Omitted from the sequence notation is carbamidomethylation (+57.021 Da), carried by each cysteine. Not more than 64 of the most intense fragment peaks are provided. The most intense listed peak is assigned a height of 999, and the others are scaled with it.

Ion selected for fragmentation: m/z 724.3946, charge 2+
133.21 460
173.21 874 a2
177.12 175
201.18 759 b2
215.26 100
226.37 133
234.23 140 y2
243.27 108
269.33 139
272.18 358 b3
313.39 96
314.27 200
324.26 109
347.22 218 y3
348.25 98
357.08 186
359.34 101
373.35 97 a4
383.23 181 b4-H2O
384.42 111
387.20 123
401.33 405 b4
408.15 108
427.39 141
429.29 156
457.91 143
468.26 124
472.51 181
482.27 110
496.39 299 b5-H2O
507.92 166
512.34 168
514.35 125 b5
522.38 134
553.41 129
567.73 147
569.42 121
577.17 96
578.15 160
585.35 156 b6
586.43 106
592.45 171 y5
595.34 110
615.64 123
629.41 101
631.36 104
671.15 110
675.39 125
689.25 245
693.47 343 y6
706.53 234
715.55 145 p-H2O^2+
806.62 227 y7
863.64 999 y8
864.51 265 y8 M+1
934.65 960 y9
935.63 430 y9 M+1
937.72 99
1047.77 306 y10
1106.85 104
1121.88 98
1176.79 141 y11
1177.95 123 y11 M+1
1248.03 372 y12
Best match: SIAELAGITNMLSK
Match confidence: confident, 99%
Modifications: none; Chemical formula: C62H110N16O21S; Mass error: -0.4 ppm; Taxon: Deinococcus radiodurans; Neutral mass: 1446.775 Da

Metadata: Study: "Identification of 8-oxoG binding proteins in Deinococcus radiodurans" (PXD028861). Organism: Deinococcus radiodurans R1 = ATCC 13939 = DSM 20539. The peptides result from digestion with trypsin. Ion dissociation was performed by HCD. Low-resolution MS/MS; allow 0.5 m/z on fragment masses.